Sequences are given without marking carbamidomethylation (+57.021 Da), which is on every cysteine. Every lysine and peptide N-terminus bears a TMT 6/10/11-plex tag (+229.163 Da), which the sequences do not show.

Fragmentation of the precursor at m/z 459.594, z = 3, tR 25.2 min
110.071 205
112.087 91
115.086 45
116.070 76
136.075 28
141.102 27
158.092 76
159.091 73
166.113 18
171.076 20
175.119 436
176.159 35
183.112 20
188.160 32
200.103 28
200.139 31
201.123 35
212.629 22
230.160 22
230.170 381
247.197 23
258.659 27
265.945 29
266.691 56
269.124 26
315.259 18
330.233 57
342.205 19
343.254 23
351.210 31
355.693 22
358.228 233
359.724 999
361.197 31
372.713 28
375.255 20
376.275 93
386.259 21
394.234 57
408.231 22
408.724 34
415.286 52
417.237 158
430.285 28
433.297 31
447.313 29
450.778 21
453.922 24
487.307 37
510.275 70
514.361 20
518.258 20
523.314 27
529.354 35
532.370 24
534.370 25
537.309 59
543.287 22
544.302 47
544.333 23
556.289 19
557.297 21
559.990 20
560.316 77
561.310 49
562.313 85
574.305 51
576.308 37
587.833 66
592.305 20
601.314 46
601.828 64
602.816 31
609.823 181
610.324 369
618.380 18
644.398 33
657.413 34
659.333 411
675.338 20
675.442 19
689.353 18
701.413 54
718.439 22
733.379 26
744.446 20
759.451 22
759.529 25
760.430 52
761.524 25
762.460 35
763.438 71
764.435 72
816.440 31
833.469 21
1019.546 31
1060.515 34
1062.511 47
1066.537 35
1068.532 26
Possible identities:
#1 QWN(+0.98)GKER	95%
Formula: C55[13C]8H99N15[15N]2O17 | Explained intensity: 53% | Protein match: Apoptosis-inducing factor 1, mitochondrial (Aifm1, Q9Z0X1) | Position in protein: 194-200 | Taxon: Mus musculus | Observed mass: 1375.760 Da
Peak identities: 112.087 Imm-R-NH3, 158.092 y1-NH3, 159.091 Imm-W, 175.119 y1, 230.170 intact tag, 330.233 a1, 351.210 y4-NH3(2+), 358.228 b1, 359.724 y4(2+), 408.231 y5-H2O(2+), 408.724 y5-NH3(2+), 415.286 int. GK, 417.237 y5(2+), 453.922 prec-NH3(3+), 487.307 int. KE, 510.275 y6(2+), 537.309 b5(2+), 544.302 b2, 601.828 b6(2+), 644.398 y3-NH3, 659.333 b3, 701.413 y4-NH3, 718.439 y4, 816.440 y5-NH3, 833.469 y5, 1019.546 y6

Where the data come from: Sample source (organism): Mus musculus. Peptides were generated by digestion with trypsin. These are HCD spectra acquired on Orbitrap Exploris 240.